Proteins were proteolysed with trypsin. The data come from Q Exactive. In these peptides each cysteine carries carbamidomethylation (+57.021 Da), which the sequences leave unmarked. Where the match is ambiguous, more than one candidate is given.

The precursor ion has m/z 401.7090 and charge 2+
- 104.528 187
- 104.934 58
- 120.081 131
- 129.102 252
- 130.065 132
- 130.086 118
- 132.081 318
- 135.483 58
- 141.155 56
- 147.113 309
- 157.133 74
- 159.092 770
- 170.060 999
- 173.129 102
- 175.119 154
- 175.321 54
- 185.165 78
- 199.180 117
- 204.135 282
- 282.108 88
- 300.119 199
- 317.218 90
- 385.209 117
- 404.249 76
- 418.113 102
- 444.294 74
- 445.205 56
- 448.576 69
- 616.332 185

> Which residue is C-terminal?
Lysine (K)

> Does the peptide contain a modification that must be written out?
No reportable modification.

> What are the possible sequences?
#1 WPDSIGK	very strong

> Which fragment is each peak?
W immonium 159.092
y1 147.113
y2 204.135
y1-H2O 129.102
int PDS 300.119
y6 616.332
y1-NH3 130.086
y3 317.218
int PDS-H2O 282.108
y4 404.249